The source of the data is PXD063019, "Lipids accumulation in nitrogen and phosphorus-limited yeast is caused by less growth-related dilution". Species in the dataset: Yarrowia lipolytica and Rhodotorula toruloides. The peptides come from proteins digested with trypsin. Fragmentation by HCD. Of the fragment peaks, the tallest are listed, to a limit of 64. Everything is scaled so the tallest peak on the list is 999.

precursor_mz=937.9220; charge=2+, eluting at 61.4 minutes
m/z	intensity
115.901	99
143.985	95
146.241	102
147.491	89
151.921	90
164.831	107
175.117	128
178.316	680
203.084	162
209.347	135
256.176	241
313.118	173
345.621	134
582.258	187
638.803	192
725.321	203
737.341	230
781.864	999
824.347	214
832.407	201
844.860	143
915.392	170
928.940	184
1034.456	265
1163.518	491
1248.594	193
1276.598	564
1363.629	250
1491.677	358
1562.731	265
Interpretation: VRPYNMASDEISQAMY, probability 99%
Elemental formula: C80H123N21O27S2
Error: -2.4 ppm
Bond coverage: 8 of 15
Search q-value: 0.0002
Precursor neutral mass: 1873.829 Da
Peptide ends: one end was not made by the enzyme
Residues the ladder does not order: V1-R2, P3-A7, S8-D9, M15-Y16
Ion assignments:
- y2, 313.118
- b2, 256.176
- b7, 832.407
- b9, 1034.456
- b10, 1163.518
- b10++, 582.258
- b11, 1276.598
- b11++, 638.803
- b12, 1363.629
- b13, 1491.677
- b14, 1562.731
- b14++, 781.864
- y7-NH3, 824.347
- b13-H2O++, 737.341
- a11, 1248.594
- int. MA, 203.084